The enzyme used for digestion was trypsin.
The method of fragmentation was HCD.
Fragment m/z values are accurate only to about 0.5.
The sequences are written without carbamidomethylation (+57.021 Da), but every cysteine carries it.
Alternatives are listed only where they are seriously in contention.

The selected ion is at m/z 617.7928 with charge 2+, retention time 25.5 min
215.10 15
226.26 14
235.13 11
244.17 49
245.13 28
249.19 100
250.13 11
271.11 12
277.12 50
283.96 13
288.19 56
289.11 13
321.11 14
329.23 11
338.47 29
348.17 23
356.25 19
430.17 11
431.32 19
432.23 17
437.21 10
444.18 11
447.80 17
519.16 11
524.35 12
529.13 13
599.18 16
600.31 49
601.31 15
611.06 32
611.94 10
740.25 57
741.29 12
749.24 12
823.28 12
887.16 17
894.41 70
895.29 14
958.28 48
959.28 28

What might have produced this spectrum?
LYAM[Oxidation]ESSVYR, high, 99%

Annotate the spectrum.
a2+	249.19
y6+	740.25
b2+	277.12
y8+	958.28
y5+	611.06
y8+ iso1	959.28
b3+	348.17
y7+	887.16
y2-NH3+	321.11
y6+ iso1	741.29
y4+	524.35
y7++	444.18
y3+	437.21
y5+ iso1	611.94

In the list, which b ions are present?
b2 and b3.